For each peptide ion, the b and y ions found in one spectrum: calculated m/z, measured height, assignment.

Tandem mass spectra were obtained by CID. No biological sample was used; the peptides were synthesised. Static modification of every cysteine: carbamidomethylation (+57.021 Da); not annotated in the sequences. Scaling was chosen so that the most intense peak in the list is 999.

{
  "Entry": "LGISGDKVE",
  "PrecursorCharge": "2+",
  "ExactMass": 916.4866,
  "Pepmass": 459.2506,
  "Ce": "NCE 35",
  "mz_values": [148.06, 171.11, 247.13, 284.20, 371.23, 374.20, 375.22, 385.72, 402.71, 428.25, 490.25, 543.28, 547.27, 634.30, 671.37, 747.39, 770.44, 804.41],
  "intensity_values": [110, 60, 20, 160, 190, 350, 20, 40, 50, 30, 60, 30, 460, 999, 50, 140, 330, 130],
  "assignment": ["y1", "b2", "y2", "b3", "b4", "y7 2+", "y3", "b8 2+", "y8 2+", "b5", "y4", "b6", "y5", "y6", "b7", "y7", "b8", "y8"]
}

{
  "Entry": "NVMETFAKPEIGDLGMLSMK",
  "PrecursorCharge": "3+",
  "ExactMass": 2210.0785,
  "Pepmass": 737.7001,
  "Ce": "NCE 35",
  "mz_values": [214.12, 345.16, 365.19, 474.20, 532.78, 575.25, 609.31, 630.82, 645.83, 659.33, 666.33, 709.87, 716.84, 722.32, 745.39, 773.38, 779.42, 793.35, 818.93, 867.42, 869.45, 894.44, 921.45, 923.96, 933.97, 951.46, 999.49, 1064.55, 1147.55, 1193.59, 1290.64],
  "intensity_values": [20, 30, 20, 30, 30, 30, 30, 20, 220, 30, 140, 130, 50, 60, 20, 50, 20, 50, 120, 10, 190, 40, 70, 30, 270, 70, 999, 10, 20, 10, 20],
  "assignment": ["b2", "b3", "y3", "b4", "y10 2+", "b5", "y5", "b11 2+", "y12 2+", "b12 2+", "y6", "y13 2+", "b13 2+", "b6", "y14 2+", "b14 2+", "y7", "b7", "y15 2+", "b16 2+", "y16 2+", "y8", "b8", "b17 2+", "y17 2+", "y9", "y18 2+", "y10", "b10", "y11", "y12"]
}

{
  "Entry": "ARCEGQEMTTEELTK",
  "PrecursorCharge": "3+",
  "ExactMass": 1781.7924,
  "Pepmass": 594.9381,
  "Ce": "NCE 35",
  "mz_values": [228.15, 245.65, 248.16, 259.11, 287.62, 351.65, 361.24, 411.22, 416.17, 476.74, 481.69, 490.29, 517.22, 532.22, 541.26, 574.24, 582.74, 605.29, 619.33, 633.80, 647.26, 698.32, 702.30, 711.78, 720.38, 768.33, 778.33, 818.85, 821.43, 831.34, 856.38, 952.47, 962.38, 1063.43, 1081.51],
  "intensity_values": [94, 31, 94, 31, 62, 156, 125, 187, 375, 156, 656, 187, 156, 812, 312, 437, 312, 62, 375, 31, 156, 62, 406, 156, 656, 344, 999, 437, 781, 281, 219, 219, 125, 125, 62],
  "assignment": ["b2", "y4 2+", "y2", "b4 2+", "b5 2+", "b6 2+", "y3", "y7 2+", "b7 2+", "y8 2+", "b8 2+", "y4", "b4", "b9 2+", "y9 2+", "b5", "b10 2+", "y10 2+", "y5", "y11 2+", "b11 2+", "y12 2+", "b6", "b12 2+", "y6", "b13 2+", "y13 2+", "b14 2+", "y7", "b7", "y14 2+", "y8", "b8", "b9", "y9"]
}

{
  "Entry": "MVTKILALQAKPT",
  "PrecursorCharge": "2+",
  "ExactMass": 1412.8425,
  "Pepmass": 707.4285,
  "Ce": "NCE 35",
  "mz_values": [217.12, 231.12, 329.20, 332.16, 345.21, 416.25, 460.26, 499.81, 535.33, 541.85, 544.31, 573.34, 592.37, 599.37, 641.91, 647.90, 657.39, 686.43, 728.43, 757.46, 841.51, 870.55, 954.60, 998.61, 1069.64, 1082.69, 1183.74, 1197.74],
  "intensity_values": [270, 30, 10, 40, 70, 50, 70, 20, 30, 40, 130, 220, 140, 40, 30, 220, 220, 330, 210, 240, 340, 420, 230, 240, 589, 30, 40, 999],
  "assignment": ["y2", "b2", "y6 2+", "b3", "y3", "y4", "b4", "b9 2+", "b10 2+", "y10 2+", "y5", "b5", "y11 2+", "b11 2+", "y12 2+", "b12 2+", "y6", "b6", "y7", "b7", "y8", "b8", "y9", "b9", "b10", "y10", "y11", "b11"]
}

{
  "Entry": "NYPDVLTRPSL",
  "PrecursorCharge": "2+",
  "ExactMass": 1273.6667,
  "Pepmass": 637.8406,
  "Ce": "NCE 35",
  "mz_values": [219.13, 278.11, 316.19, 375.17, 472.29, 490.19, 499.29, 528.78, 572.29, 573.34, 580.82, 589.26, 686.42, 702.35, 785.49, 803.39, 900.51, 959.49, 997.57],
  "intensity_values": [20, 230, 220, 30, 110, 60, 949, 20, 200, 220, 110, 100, 190, 70, 50, 40, 40, 340, 999],
  "assignment": ["y2", "b2", "y3", "b3", "y4", "b4", "y9 2+", "b9 2+", "b10 2+", "y5", "y10 2+", "b5", "y6", "b6", "y7", "b7", "y8", "b8", "y9"]
}